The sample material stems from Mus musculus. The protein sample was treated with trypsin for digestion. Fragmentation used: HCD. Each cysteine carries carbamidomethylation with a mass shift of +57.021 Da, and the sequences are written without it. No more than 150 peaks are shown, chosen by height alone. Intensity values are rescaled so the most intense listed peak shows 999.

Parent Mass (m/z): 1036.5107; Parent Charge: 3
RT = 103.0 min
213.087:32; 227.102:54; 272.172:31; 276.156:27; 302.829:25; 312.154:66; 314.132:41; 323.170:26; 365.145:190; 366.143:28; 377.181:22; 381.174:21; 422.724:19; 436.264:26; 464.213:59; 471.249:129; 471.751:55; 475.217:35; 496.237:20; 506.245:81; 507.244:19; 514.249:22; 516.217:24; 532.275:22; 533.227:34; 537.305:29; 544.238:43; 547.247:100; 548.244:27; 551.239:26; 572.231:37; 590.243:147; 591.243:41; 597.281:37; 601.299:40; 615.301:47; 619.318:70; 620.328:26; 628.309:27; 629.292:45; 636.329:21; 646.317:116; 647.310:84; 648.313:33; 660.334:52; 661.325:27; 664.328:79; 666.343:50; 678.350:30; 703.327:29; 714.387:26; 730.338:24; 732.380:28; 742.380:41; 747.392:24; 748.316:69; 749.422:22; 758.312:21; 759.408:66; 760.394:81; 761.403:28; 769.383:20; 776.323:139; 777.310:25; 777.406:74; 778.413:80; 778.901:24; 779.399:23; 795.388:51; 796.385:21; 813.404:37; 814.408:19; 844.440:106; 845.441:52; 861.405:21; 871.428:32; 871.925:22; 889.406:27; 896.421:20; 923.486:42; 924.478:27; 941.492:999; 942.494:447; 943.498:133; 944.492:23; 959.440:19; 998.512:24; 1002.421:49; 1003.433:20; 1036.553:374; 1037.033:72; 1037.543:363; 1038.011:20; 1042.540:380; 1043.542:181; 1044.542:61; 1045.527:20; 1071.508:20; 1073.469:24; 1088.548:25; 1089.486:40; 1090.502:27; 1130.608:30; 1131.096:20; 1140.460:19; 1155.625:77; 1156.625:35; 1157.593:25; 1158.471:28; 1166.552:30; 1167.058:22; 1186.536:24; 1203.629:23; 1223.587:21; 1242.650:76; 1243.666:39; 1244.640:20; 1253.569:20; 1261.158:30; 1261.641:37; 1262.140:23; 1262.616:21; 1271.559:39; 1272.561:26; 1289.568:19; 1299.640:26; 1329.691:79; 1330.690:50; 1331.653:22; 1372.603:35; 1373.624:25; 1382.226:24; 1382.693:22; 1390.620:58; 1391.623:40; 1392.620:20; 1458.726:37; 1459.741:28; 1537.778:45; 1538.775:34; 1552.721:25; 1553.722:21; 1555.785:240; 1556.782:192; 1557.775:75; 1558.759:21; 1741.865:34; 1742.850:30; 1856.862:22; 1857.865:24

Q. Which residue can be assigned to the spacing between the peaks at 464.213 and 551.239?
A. They sit 87.026 apart, and that matches serine (S) (residue mass 87.032).

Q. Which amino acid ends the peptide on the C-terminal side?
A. Residue: lysine (K).

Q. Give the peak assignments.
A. 276.156: y2 +EK | 506.245: y4 +TE | 619.318: y5 +I | 747.392: y6 +Q | 844.440: y7 +P | 422.724: y7++ | 941.492: y8 +P | 471.249: y8++ | 1042.540: y9 +T | 1155.625: y10 +L | 1242.650: y11 +S | 1329.691: y12 +S | 1458.726: y13 +E | 1555.785: y14 +P | 1741.865: y15 +W | 871.428: y15++ | 1856.862: y16 +D | 365.145: b3 +SNY | 464.213: b4 +V | 551.239: b5 +S | 664.328: b6 +L | 777.406: b7 +L | 1088.548: b10 +PDV | 1552.721: b13 +YDW | 923.486: y8-H2O | 1537.778: y14-H2O | 769.383: y14-H2O++ | 533.227: b5-H2O | 646.317: b6-H2O | 647.310: b6-NH3 | 759.408: b7-H2O | 760.394: b7-NH3 | 636.329: a6 | 749.422: a7 | 213.087: internal-PD | 227.102: internal-PE | 312.154: internal-PDV | 314.132: internal-PES | 323.170: internal-PPQ | 377.181: internal-NYV | 475.217: internal-PDVY | 514.249: internal-PESSL | 537.305: internal-PPQIT | 590.243: internal-PDVYD | 615.301: internal-PESSLT | 666.343: internal-PPQITE | 776.323: internal-PDVYDW | 471.751: y8++ iso1 | 507.244: y4 iso1 | 591.243: internal-PDVYD iso1 | 648.313: b6-NH3 iso1 | 761.403: b7-NH3 iso1 | 845.441: y7 iso1 | 871.925: y15++ iso1 | 942.494: y8 iso1 | 943.498: y8 iso2 | 1043.542: y9 iso1 | 1044.542: y9 iso2 | 1156.625: y10 iso1 | 1330.690: y12 iso1 | 1459.741: y13 iso1 | 1538.775: y14-H2O iso1 | 1553.722: b13 iso1 | 1556.782: y14 iso1 | 1557.775: y14 iso2 | 1857.865: y16 iso1

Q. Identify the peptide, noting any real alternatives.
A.
#1 SNYVSLLPDVYDWPESSLTPPQITEEK, 0.99

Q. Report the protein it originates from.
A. NAD-dependent malic enzyme, mitochondrial (Me2, Q99KE1), residues 560 to 586.

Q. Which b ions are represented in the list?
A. b3, b4, b5, b6, b7, b10 and b13.